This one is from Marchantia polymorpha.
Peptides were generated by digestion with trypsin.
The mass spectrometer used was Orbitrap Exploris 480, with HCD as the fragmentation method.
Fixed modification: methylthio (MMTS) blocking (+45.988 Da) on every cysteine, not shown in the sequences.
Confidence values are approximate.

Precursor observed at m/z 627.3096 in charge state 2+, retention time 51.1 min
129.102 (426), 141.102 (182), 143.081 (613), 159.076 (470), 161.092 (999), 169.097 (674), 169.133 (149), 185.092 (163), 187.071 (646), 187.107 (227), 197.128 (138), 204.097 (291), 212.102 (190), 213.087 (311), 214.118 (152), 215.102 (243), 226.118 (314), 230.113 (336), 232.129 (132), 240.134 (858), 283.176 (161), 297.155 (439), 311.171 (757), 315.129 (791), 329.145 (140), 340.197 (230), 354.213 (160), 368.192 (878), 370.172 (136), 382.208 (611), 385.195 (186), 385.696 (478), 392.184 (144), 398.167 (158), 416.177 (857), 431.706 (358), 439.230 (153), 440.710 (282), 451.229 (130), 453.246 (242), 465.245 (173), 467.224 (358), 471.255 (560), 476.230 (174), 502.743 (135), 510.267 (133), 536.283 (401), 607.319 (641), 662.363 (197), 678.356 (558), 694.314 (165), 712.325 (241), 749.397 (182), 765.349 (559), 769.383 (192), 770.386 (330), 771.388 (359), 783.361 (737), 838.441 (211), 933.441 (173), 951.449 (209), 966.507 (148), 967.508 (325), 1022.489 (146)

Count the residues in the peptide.
15 residues in total.

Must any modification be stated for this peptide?
No, none to report.

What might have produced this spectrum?
DAQTPGAAAPAAAAA (firm, 99%)

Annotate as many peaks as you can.
y2-H2O	143.081
a2	159.076
y2	161.092
b2	187.071
y3-H2O	214.118
int. PGA	226.118
y3	232.129
int. AAP	240.134
int. PGAA	297.155
int. AAAP	311.171
b3	315.129
int. PGAAA	368.192
int. PAAAA	382.208
b4-H2O	398.167
b4	416.177
int. PGAAAP	465.245
y6	471.255
b8-H2O	694.314
b8	712.325
b9-H2O	765.349
b9	783.361
y11	838.441
b11-H2O	933.441
b11	951.449
b12	1022.489